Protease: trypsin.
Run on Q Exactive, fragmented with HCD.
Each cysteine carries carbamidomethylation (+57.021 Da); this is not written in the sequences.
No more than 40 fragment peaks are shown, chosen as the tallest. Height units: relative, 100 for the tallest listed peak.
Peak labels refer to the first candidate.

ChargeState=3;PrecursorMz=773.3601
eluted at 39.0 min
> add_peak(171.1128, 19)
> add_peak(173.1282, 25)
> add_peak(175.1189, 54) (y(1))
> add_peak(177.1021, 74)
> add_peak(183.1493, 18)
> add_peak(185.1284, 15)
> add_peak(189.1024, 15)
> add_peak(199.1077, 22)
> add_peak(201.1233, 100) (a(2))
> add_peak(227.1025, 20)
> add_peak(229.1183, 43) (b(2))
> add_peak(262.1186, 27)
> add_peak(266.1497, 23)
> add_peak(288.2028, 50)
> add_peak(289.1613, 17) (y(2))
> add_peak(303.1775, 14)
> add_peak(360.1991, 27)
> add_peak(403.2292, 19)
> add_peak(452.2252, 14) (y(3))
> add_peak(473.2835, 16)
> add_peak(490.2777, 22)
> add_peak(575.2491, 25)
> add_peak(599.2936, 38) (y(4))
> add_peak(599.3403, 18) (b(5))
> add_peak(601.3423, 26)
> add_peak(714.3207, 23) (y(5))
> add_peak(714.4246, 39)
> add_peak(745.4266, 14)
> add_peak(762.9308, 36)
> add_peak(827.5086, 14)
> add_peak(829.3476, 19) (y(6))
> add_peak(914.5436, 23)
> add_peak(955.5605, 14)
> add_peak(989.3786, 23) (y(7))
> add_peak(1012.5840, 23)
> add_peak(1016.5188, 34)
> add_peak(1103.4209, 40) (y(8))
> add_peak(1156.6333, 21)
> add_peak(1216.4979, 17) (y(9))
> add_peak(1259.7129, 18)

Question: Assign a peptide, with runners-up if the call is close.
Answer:
* DIIKEPFCVINCDDFYNR: 99%